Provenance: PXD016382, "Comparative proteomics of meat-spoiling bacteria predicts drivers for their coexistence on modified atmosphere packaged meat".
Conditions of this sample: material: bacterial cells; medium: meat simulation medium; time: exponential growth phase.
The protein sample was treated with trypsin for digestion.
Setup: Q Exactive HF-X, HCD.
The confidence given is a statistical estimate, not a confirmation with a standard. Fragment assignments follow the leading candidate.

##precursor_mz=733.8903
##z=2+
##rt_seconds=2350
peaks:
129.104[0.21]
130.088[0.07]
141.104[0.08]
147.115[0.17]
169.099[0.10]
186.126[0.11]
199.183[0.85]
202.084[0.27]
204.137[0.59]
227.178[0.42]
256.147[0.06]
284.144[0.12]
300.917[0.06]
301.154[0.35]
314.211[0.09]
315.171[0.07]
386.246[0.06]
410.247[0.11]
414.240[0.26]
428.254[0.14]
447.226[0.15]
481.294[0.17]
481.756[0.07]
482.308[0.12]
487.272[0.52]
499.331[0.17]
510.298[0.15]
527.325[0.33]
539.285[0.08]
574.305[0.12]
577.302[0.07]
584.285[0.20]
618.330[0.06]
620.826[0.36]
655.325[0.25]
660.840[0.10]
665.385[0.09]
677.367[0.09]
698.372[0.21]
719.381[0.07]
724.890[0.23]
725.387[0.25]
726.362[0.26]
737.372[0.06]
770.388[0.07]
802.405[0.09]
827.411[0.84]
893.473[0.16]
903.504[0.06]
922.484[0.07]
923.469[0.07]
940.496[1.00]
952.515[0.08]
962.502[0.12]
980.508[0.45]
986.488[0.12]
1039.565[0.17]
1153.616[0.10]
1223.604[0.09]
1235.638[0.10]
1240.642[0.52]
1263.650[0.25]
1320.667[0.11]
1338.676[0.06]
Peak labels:
m/z 147.115: y1
m/z 204.137: y2
m/z 487.272: y4
m/z 574.305: y5
m/z 802.405: y7
m/z 986.488: y9
m/z 698.372: y13^2
m/z 169.099: b2
m/z 481.294: b5
m/z 665.385: b7
m/z 893.473: b9
m/z 980.508: b10
m/z 539.285: b11^2
m/z 1263.650: b12
m/z 1320.667: b13
m/z 660.840: b13^2
m/z 129.104: y1-H2O
m/z 130.088: y1-NH3
m/z 186.126: y2-H2O
m/z 962.502: b10-H2O
m/z 481.756: b10-H2O^2
m/z 141.104: a2
m/z 952.515: a10
m/z 724.890: precursor-H2O^2
m/z 725.387: precursor-H2O^2 iso1
Plausible peptides:
#1 APVGRPSPMSPWGK - 0.99
PTMs: none | Molecular formula: C66H103N19O17S | Calculated monoisotopic mass: 1465.7500 Da | Error: +10.9 ppm | Backbone bonds with an ion: 9 of 13 | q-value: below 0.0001 | Protein's organism: Leuconostoc gelidum | Measured neutral mass: 1465.766 Da | Stretches of unproven order: V3-R5, P6-S7, P8-M9
Probably co-isolated: LISNVITAAHNEGK, 2+, precursor 733.91. Ions: b2 227.178, b3 314.211, b4 428.254, y4 447.226, b5 527.325, y5 584.285, y6 655.325, y7 726.362, y8 827.411, y9 940.496, y10 1039.565, y11 1153.616, y12 1240.642